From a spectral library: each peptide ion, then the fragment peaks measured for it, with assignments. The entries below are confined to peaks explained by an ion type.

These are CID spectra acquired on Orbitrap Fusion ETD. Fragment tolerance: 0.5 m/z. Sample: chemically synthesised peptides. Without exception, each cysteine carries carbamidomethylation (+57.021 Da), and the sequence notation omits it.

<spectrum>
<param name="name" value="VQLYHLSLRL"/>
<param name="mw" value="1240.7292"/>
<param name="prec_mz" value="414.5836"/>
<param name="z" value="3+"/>
<peak_mz>211.1 228.2 321.2 369.7 442.4 451.4 488.3 508.0 563.2 571.8 601.4 602.3</peak_mz>
<rel>0.06 0.12 0.02 0.09 0.02 0.12 0.05 1.00 0.21 0.14 0.04 0.01</rel>
<assignment>"b2-NH3" "b2" "b5(2+)" "y6(2+)" "y7-H2O(2+)" "y7(2+)" "y4" "y8(2+)" "y9-H2O(2+) or y9-NH3(2+)" "y9(2+)" "y5" "y5 iso1"</assignment>
</spectrum>
Match confidence: 0.99

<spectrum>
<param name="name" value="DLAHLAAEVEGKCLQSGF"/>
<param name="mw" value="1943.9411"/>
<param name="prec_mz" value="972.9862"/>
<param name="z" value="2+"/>
<peak_mz>621.4 818.4 821.5 839.4 861.9 896.4 915.4 920.5 963.6 1025.5 1049.5 1324.6 1395.7</peak_mz>
<rel>0.19 0.37 0.28 0.21 0.23 0.27 0.17 0.33 1.00 0.18 0.36 0.20 0.25</rel>
<assignment>"b6" "b15(2+)" "b8" "y7" "b16(2+)" "y8" "y17(2+)" "b9" "p-H2O(2+)" "y9" "b10" "y12" "y13"</assignment>
</spectrum>
Match confidence: 0.90